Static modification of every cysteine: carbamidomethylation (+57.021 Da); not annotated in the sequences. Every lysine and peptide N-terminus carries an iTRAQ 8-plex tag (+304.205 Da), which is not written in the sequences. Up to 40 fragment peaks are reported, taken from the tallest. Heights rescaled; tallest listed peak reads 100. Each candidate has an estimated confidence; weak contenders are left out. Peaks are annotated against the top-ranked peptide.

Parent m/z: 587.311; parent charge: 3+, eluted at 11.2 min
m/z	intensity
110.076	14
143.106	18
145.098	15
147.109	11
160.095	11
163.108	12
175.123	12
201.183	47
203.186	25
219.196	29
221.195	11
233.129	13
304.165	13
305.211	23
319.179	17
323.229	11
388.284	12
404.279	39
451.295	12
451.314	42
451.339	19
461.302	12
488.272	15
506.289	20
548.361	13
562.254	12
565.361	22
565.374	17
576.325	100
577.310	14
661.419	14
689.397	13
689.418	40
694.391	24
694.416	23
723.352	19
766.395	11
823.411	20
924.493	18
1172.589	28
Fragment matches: 451.314: y1 +K, 565.361: y2 +N, 694.416: y3 +E, 924.493: y5 +TE, 404.279: b1 +V, 461.302: b2 +G, 576.325: b3 +D, 689.418: b4 +I, 661.419: a4, 305.211: cleaved tag
Candidate sequences:
* VGDIM[+15.9949]TEENK | very strong, 99%
PTMs: oxidation on M5
Molecular formula: C60[13C]14H126N18[15N]2O26S
Explained intensity: 40%
Cleavages seen: 8 of 9
Measured neutral mass: 1758.911 Da

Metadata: Sample species: Arachis hypogaea. Experimental condition: run type: fraction series; material: shell; extract: high-pH reversed-phase peptide fraction; itraq channels: mixed treatment conditions. Protease used: trypsin. Note that the instrument was TripleTOF 5600.